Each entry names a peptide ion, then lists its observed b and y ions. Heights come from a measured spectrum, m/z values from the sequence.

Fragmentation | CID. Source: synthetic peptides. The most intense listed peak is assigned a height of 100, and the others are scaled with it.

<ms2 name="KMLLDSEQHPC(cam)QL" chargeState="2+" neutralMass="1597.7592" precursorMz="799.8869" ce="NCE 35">
<mz_values>260.143 260.160 344.689 373.227 409.210 420.191 456.206 473.239 486.311 517.244 541.769 557.235 590.295 601.338 613.777 654.303 670.310 670.319 734.340 735.839 782.361 817.412 911.404 945.471 998.436 1082.530 1113.463 1179.583 1226.547 1339.613 1339.631 1470.672</mz_values>
<intensity_values>3.1 3.1 0.3 3.6 0.4 4.1 0.1 0.8 6.9 48.6 1.0 0.5 0.5 16.9 1.0 6.8 12.8 12.8 52.1 6.8 13.6 8.5 5.6 13.7 29.9 100.0 22.4 3.0 12.4 15.6 15.6 7.9</intensity_values>
<assignment>"b2" "y2" "b6++" "b3" "b7++" "y3" "y7++" "b8++" "b4" "y4" "b9++" "y9++" "b10++" "b5" "y10++" "y5" "b11++" "y11++" "b12++" "y12++" "y6" "b7" "y7" "b8" "y8" "b9" "y9" "b10" "y10" "b11" "y11" "y12"</assignment>
</ms2>

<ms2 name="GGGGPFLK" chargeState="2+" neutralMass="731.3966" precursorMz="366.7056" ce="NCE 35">
<mz_values>115.050 147.113 229.093 260.197 281.173 309.684 326.146 338.195 407.265 473.214 504.318 561.340 586.298 618.361</mz_values>
<intensity_values>0.2 35.1 7.2 26.8 0.9 2.9 1.8 11.1 1.5 23.2 6.0 0.8 100.0 43.8</intensity_values>
<assignment>"b2" "y1" "b4" "y2" "y5++" "y6++" "b5" "y7++" "y3" "b6" "y4" "y5" "b7" "y6"</assignment>
</ms2>

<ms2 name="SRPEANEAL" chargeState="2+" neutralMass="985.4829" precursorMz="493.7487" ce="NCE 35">
<mz_values>132.102 203.139 244.140 271.140 328.162 332.182 341.193 392.683 428.201 446.225 470.236 517.262 541.273 646.304 655.316 743.357 784.358 855.396 899.458</mz_values>
<intensity_values>0.1 5.2 5.6 0.1 0.8 1.0 0.2 12.3 100.0 1.7 2.9 0.7 3.9 0.1 3.5 7.8 15.0 16.0 0.1</intensity_values>
<assignment>"y1" "y2" "b2" "b5++" "b6++" "y3" "b3" "b7++" "b8++" "y4" "b4" "y5" "b5" "y6" "b6" "y7" "b7" "b8" "y8"</assignment>
</ms2>

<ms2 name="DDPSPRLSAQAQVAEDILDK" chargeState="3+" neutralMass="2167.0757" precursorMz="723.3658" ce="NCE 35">
<mz_values>231.061 262.140 302.171 328.114 375.224 391.196 402.211 415.146 434.712 451.745 470.230 488.308 512.199 515.774 534.259 551.293 569.778 603.335 615.322 633.807 650.841 668.300 683.341 694.357 718.860 732.377 750.899 781.384 783.381 803.415 828.949 840.895 868.416 877.476 897.437 902.483 920.992 939.453 1027.032 1030.542 1067.512 1101.579 1138.549 1229.637 1266.607 1300.674 1365.676 1436.713 1565.755</mz_values>
<intensity_values>1.6 5.9 0.2 0.9 6.8 2.0 0.9 2.8 1.4 2.5 1.5 7.6 1.6 5.2 13.9 7.2 22.1 10.4 4.6 52.4 2.4 4.9 100.0 1.8 0.2 14.9 1.3 2.0 9.3 71.1 2.1 7.1 3.2 10.7 13.4 30.4 5.8 3.8 1.3 11.8 5.9 5.4 4.8 0.3 1.7 0.8 0.4 0.2 0.2</intensity_values>
<assignment>"b2" "y2" "y5++" "b3" "y3" "b7++" "y7++" "b4" "b8++" "y8++" "b9++" "y4" "b5" "y9++" "b10++" "y10++" "b11++" "y5" "y11++" "b12++" "y12++" "b6" "b13++" "y13++" "b14++" "y6" "y14++" "b7" "b15++" "y7" "y15++" "b16++" "b8" "y16++" "b17++" "y8" "y17++" "b9" "y19++" "y9" "b10" "y10" "b11" "y11" "b12" "y12" "b13" "b14" "b15"</assignment>
</ms2>

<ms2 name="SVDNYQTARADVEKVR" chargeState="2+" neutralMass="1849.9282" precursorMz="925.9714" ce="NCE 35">
<mz_values>274.187 302.135 402.282 416.178 486.783 518.246 522.301 531.325 572.825 579.241 611.278 630.393 636.855 660.813 707.299 718.386 725.334 745.420 775.408 789.381 808.347 816.457 832.921 838.916 879.384 882.455 972.559 1035.485 1043.596 1106.522 1144.643 1221.549 1272.702 1320.618 1435.765 1449.661 1549.808 1577.755 1664.835 1676.824</mz_values>
<intensity_values>0.4 0.2 9.3 0.4 0.2 0.1 0.6 1.5 0.8 1.7 0.2 41.8 0.6 0.1 0.5 1.7 0.3 4.2 100.0 0.5 0.5 5.2 3.5 4.0 0.7 0.7 0.4 3.4 0.6 1.4 0.4 47.9 0.3 2.5 0.1 11.2 0.1 2.4 0.1 3.9</intensity_values>
<assignment>"y2" "b3" "y3" "b4" "y8++" "b9++" "y9++" "y4" "y10++" "b5" "b11++" "y5" "y11++" "b12++" "b6" "y12++" "b13++" "y6" "y13++" "b14++" "b7" "y7" "y14++" "b15++" "b8" "y15++" "y8" "b9" "y9" "b10" "y10" "b11" "y11" "b12" "y12" "b13" "y13" "b14" "y14" "b15"</assignment>
</ms2>

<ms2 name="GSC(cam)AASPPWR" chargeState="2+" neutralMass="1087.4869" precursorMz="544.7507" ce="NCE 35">
<mz_values>175.119 305.091 357.190 361.198 376.129 447.166 458.251 472.724 516.240 534.198 555.304 631.250 642.336 713.373 728.303 784.410 914.383 944.441</mz_values>
<intensity_values>1.4 4.7 0.4 0.8 11.1 29.6 3.4 26.6 31.8 36.6 100.0 2.1 67.0 40.6 0.5 17.2 4.6 0.4</intensity_values>
<assignment>"y1" "b3" "y6++" "y2" "b4" "b5" "y3" "y8++" "y9++" "b6" "y4" "b7" "y5" "y6" "b8" "y7" "b9" "y8"</assignment>
</ms2>

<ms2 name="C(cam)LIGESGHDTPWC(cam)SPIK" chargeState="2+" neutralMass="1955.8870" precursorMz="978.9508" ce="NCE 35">
<mz_values>274.122 357.250 387.206 444.228 444.282 535.732 552.263 573.270 584.259 604.312 620.793 649.303 660.302 677.298 717.324 757.314 757.341 785.851 790.392 800.830 849.356 854.383 887.444 898.935 905.898 988.492 1070.457 1103.519 1167.510 1240.578 1297.599 1353.589 1384.631 1513.620 1513.674 1570.695 1600.652 1810.789</mz_values>
<intensity_values>1.2 20.5 13.8 25.0 25.0 4.2 5.0 3.8 11.6 18.9 16.7 13.6 23.7 8.8 12.6 27.3 27.3 36.2 22.3 15.5 25.1 17.8 100.0 21.3 49.5 53.3 39.6 42.7 1.2 27.1 33.5 10.8 54.0 20.7 20.7 26.5 2.1 5.3</intensity_values>
<assignment>"b2" "y3" "b3" "b4" "y4" "b10++" "y9++" "b5" "b11++" "y5" "y10++" "y11++" "b6" "b12++" "b7" "b13++" "y13++" "y14++" "y6" "b14++" "b15++" "b8" "y7" "y16++" "b16++" "y8" "b10" "y9" "b11" "y10" "y11" "b12" "y12" "b13" "y13" "y14" "b14" "b16"</assignment>
</ms2>

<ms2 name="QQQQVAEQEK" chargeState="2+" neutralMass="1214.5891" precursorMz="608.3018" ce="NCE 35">
<mz_values>257.124 276.155 352.185 385.183 404.214 416.214 480.243 513.242 533.257 544.273 612.310 683.347 703.362 812.390 831.421 940.448 959.479 1069.491 1087.538</mz_values>
<intensity_values>6.6 5.5 5.4 0.5 100.0 4.0 5.1 0.6 2.3 10.3 1.7 1.6 0.7 1.7 7.5 16.0 2.0 3.0 1.6</intensity_values>
<assignment>"b2" "y2" "y6++" "b3" "y3" "y7++" "y8++" "b4" "y4" "y9++" "b5" "b6" "y6" "b7" "y7" "b8" "y8" "b9" "y9"</assignment>
</ms2>

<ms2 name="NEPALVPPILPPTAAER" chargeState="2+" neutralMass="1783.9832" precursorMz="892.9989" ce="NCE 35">
<mz_values>304.162 341.146 375.199 412.183 446.236 484.282 525.267 532.809 547.283 581.335 624.335 630.869 644.336 687.411 721.388 722.930 741.389 771.456 818.441 835.977 854.473 931.525 967.557 1044.609 1064.610 1141.662 1161.663 1260.731 1339.762 1373.815 1410.799 1444.852 1481.836 1541.905 1610.879</mz_values>
<intensity_values>0.1 0.4 0.1 0.5 0.1 0.1 4.5 0.1 0.1 10.3 43.4 0.3 0.1 0.1 0.6 0.1 6.3 6.4 0.1 0.1 1.9 1.2 0.2 4.4 1.5 0.1 100.0 4.7 0.1 0.6 0.2 0.1 0.1 0.1 0.2</intensity_values>
<assignment>"y2" "b3" "y3" "b4" "y4" "y9++" "b5" "y10++" "y5" "y11++" "b6" "y12++" "y6" "y13++" "b7" "y14++" "y7" "y15++" "b8" "y16++" "y8" "b9" "y9" "b10" "y10" "b11" "y11" "y12" "b13" "y13" "b14" "y14" "b15" "y15" "b16"</assignment>
</ms2>

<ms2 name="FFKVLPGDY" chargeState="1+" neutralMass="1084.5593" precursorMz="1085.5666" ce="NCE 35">
<mz_values>354.130 423.239 451.182 522.307 564.266 635.392 663.335 732.444 789.466 791.430 904.493 938.498</mz_values>
<intensity_values>0.2 3.7 15.7 19.2 17.8 100.0 0.9 3.0 2.8 7.0 28.6 0.6</intensity_values>
<assignment>"y3" "b3" "y4" "b4" "y5" "b5" "y6" "b6" "b7" "y7" "b8" "y8"</assignment>
</ms2>

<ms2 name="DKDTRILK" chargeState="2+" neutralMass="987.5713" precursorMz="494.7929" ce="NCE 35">
<mz_values>147.113 244.129 260.197 265.195 308.656 315.719 359.156 365.198 373.232 373.281 421.740 437.279 460.204 529.382 616.305 630.430 729.389 745.457 842.473 873.552</mz_values>
<intensity_values>2.9 8.8 5.9 0.8 2.1 3.1 39.7 7.4 10.2 10.2 7.8 100.0 6.8 2.6 8.4 19.0 8.3 45.9 25.9 1.0</intensity_values>
<assignment>"y1" "b2" "y2" "y4++" "b5++" "y5++" "b3" "b6++" "y6++" "y3" "b7++" "y7++" "b4" "y4" "b5" "y5" "b6" "y6" "b7" "y7"</assignment>
</ms2>

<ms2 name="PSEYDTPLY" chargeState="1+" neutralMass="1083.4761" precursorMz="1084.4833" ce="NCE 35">
<mz_values>314.135 392.218 477.198 493.266 592.225 608.293 693.273 771.356 790.325 900.399 903.409 987.431</mz_values>
<intensity_values>3.7 13.5 29.3 25.9 52.6 1.6 100.0 6.3 8.1 6.4 67.3 1.2</intensity_values>
<assignment>"b3" "y3" "b4" "y4" "b5" "y5" "b6" "y6" "b7" "y7" "b8" "y8"</assignment>
</ms2>

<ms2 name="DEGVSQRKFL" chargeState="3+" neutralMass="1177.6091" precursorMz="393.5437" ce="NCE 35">
<mz_values>132.102 204.136 245.077 279.170 282.187 302.098 346.216 389.732 401.167 407.265 439.266 450.730 467.777 488.199 524.265 532.298 563.366 616.257 691.425 778.457</mz_values>
<intensity_values>1.5 0.1 12.3 1.4 0.3 1.4 0.7 0.1 0.7 0.1 3.8 0.4 100.0 0.4 1.8 1.8 0.3 0.5 0.1 0.1</intensity_values>
<assignment>"y1" "y3++" "b2" "y2" "y4++" "b3" "y5++" "y6++" "b4" "y3" "y7++" "b8++" "y8++" "b5" "b9++" "y9++" "y4" "b6" "y5" "y6"</assignment>
</ms2>